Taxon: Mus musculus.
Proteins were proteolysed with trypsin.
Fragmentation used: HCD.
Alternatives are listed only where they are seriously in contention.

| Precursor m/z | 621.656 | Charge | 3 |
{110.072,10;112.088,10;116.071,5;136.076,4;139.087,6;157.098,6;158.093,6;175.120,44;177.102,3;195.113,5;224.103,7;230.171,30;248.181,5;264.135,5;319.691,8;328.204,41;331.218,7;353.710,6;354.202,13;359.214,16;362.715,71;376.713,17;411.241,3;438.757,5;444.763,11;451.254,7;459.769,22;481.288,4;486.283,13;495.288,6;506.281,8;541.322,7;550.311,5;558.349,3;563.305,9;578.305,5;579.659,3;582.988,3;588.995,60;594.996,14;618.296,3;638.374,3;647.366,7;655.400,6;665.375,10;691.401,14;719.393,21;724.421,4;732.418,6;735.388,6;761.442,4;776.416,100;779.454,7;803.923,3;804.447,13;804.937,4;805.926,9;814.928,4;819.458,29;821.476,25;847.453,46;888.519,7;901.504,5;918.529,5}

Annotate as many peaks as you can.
{"y1 +R": 175.120, "y2 +R": 331.218, "y5 +GVA": 558.349, "y6 +P": 655.400, "y6 2+": 328.204, "b1 +[TMT6plex]-E": 359.214, "b2 +F": 506.281, "b3 +G": 563.305, "b5 +GV": 719.393, "b6 +G": 776.416, "b7 +A": 847.453, "y1-NH3": 158.093, "y5-NH3": 541.322, "y6-NH3": 638.374, "y6-NH3 2+": 319.691, "y7-H3PO4": 724.421, "y7-H3PO4 2+": 362.715, "y8-H3PO4": 821.476, "y8-H3PO4 2+": 411.241, "y9-H3PO4": 918.529, "y9-H3PO4 2+": 459.769, "y10-H3PO4 2+": 495.288, "a5": 691.401, "a7": 819.458, "precursor-H3PO4 3+": 588.995, "internal-GV": 157.098, "internal-PP": 195.113, "internal-PGVAR": 481.288, "imm R-NH3": 112.088, "tag ion": 230.171}

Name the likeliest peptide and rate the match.
- [TMT6plex]-EFGGVGAPPS[Phospho]PGVARR | 99%

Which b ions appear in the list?
b1, b2, b3, b5, b6 and b7.

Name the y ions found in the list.
y1, y2, y5 and y6.